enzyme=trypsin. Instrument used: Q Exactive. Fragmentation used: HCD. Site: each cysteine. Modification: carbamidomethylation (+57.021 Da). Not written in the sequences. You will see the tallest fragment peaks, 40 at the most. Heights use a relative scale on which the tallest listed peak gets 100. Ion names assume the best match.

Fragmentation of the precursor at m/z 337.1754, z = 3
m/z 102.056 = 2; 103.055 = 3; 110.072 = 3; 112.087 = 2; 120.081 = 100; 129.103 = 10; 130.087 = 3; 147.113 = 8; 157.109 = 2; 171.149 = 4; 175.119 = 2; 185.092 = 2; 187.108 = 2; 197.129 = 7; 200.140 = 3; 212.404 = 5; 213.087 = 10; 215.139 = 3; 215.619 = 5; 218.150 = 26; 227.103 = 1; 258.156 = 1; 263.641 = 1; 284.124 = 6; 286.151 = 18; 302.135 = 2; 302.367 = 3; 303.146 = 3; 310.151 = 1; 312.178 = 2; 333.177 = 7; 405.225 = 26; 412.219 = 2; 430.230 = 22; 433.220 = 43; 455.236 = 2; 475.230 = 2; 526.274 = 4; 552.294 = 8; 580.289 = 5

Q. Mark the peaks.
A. y1 (147.113), y2 (218.150), y3 (333.177), y4 (430.230), y4++ (215.619), b2 (286.151), b3 (433.220), b4 (580.289), y1-H2O (129.103), y1-NH3 (130.087), y2-H2O (200.140), y4-H2O (412.219), a2 (258.156), a3 (405.225), a4 (552.294), int PD-CO (185.092), int PD (213.087), int PDA (284.124), immonium E (102.056), immonium R-NH3 (112.087), immonium F (120.081)

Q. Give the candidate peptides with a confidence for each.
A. REFFPDAK (99%)